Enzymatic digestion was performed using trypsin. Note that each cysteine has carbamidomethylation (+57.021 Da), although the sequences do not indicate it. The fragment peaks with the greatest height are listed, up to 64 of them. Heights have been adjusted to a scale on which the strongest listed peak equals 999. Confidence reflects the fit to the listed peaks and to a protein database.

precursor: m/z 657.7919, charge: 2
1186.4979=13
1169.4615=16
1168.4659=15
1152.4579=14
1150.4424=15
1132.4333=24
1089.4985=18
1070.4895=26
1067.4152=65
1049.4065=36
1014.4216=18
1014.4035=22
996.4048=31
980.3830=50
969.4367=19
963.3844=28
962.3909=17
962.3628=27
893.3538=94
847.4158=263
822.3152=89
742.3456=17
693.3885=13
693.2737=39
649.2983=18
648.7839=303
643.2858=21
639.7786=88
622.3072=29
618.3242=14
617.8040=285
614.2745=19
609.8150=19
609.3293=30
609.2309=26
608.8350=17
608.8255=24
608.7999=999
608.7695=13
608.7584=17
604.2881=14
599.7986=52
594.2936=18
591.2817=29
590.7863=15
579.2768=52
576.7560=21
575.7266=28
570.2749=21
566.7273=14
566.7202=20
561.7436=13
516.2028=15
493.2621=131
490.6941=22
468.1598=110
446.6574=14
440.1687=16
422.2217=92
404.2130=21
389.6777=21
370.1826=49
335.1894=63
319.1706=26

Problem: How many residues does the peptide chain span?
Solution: It contains 12 residues.

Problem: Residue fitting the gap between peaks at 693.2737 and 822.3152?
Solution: A difference of 129.0415 is observed; it matches glutamate (E), residue mass 129.0426.

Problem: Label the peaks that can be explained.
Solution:
  335.1894 y3
  422.2217 y4
  493.2621 y5
  622.3072 y6
  847.4158 y8
  1014.4216 y9
  614.2745 y11^2+
  468.1598 b4
  693.2737 b6
  822.3152 b7
  893.3538 b8
  980.3830 b9
  490.6941 b9^2+
  1067.4152 b10
  1168.4659 b11
  404.2130 y4-H2O
  604.2881 y6-H2O
  996.4048 y9-H2O
  576.7560 y10-H2O^2+
  370.1826 b4-H3PO4
  962.3628 b9-H2O
  969.4367 b10-H3PO4
  1049.4065 b10-H2O
  1070.4895 b11-H3PO4
  1150.4424 b11-H2O
  575.7266 b11-H2O^2+
  440.1687 a4
  608.7999 precursor-H3PO4^2+
  648.7839 precursor-H2O^2+
  1169.4615 b11 isotope

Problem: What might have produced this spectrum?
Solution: SGRS[Phospho]PQEASSTK
Assignment confidence: secure
Also possible: none found

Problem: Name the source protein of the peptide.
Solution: Protein lin-28 homolog B (LIN28B, Q6ZN17), residues 218 to 229.